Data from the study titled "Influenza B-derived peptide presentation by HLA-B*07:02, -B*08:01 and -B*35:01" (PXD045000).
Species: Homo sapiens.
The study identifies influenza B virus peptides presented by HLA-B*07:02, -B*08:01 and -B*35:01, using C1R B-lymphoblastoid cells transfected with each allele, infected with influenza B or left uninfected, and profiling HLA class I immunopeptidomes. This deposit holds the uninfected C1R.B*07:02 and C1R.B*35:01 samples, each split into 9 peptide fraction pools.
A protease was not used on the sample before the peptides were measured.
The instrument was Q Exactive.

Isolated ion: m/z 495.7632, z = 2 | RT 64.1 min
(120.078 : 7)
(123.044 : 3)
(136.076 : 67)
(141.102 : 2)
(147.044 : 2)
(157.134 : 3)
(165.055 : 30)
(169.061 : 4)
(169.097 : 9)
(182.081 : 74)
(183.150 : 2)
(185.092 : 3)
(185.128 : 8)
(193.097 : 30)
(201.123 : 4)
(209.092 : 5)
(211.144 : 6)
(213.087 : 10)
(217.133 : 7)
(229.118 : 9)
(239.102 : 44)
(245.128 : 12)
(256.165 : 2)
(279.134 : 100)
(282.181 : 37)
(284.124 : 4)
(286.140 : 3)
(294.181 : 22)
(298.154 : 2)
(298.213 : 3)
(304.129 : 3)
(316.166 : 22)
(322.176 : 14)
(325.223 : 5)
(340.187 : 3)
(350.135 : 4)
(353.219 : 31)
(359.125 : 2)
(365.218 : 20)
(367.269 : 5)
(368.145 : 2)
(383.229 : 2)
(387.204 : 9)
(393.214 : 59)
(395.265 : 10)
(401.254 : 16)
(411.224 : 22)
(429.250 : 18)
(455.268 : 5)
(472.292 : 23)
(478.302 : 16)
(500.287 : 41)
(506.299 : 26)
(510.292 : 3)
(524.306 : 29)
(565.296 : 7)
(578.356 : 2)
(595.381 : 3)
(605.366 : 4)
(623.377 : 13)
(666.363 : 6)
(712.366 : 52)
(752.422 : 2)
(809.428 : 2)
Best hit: EPLAIVEGY
Estimated confidence: 0.99
Modified residues: none
Monoisotopic mass: 989.5070 Da
Mass error: +4.9 ppm
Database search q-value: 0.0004
Protein's organism: Homo sapiens
Precursor neutral mass: 989.512 Da
Interpreted peaks:
(120.078 : 7) ?
(123.044 : 3) ?
(136.076 : 67) immonium Y
(141.102 : 2) ?
(147.044 : 2) ?
(157.134 : 3) ?
(165.055 : 30) ?
(169.061 : 4) ?
(169.097 : 9) ?
(182.081 : 74) y1
(183.150 : 2) ?
(185.092 : 3) ?
(185.128 : 8) ?
(193.097 : 30) ?
(201.123 : 4) ?
(209.092 : 5) b2-H2O
(211.144 : 6) ?
(213.087 : 10) ?
(217.133 : 7) ?
(229.118 : 9) ?
(239.102 : 44) y2
(245.128 : 12) ?
(256.165 : 2) ?
(279.134 : 100) ?
(282.181 : 37) internal PLA
(284.124 : 4) ?
(286.140 : 3) internal VEG
(294.181 : 22) ?
(298.154 : 2) ?
(298.213 : 3) internal LAI
(304.129 : 3) ?
(316.166 : 22) ?
(322.176 : 14) b3-H2O
(325.223 : 5) ?
(340.187 : 3) b3
(350.135 : 4) y3-H2O
(353.219 : 31) ?
(359.125 : 2) ?
(365.218 : 20) ?
(367.269 : 5) ?
(368.145 : 2) y3
(383.229 : 2) a4
(387.204 : 9) ?
(393.214 : 59) b4-H2O
(395.265 : 10) internal PLAI
(401.254 : 16) ?
(411.224 : 22) b4
(429.250 : 18) ?
(455.268 : 5) ?
(472.292 : 23) ?
(478.302 : 16) ?
(500.287 : 41) ?
(506.299 : 26) b5-H2O
(510.292 : 3) ?
(524.306 : 29) b5
(565.296 : 7) ?
(578.356 : 2) ?
(595.381 : 3) a6
(605.366 : 4) b6-H2O
(623.377 : 13) b6
(666.363 : 6) ?
(712.366 : 52) ?
(752.422 : 2) b7
(809.428 : 2) ?